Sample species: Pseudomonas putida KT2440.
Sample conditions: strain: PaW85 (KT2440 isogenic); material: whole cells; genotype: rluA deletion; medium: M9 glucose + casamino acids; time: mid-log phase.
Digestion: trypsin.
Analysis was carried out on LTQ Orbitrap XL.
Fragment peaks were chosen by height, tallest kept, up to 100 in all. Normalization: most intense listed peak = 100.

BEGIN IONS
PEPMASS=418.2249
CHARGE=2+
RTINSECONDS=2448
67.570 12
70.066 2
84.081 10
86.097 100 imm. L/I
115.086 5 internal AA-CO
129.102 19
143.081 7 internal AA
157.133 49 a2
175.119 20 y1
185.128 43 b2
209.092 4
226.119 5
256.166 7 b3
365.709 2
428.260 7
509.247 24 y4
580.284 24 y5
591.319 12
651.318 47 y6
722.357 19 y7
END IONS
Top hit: LAAAGYNR
Confidence in the match: very high, 99%
Modifications: none
Chemical formula: C36H58N12O11
Theoretical neutral mass: 834.4348 Da
Protein's organism: Pseudomonas putida
Observed mass: 834.435 Da
Order taken from the database: G5-N7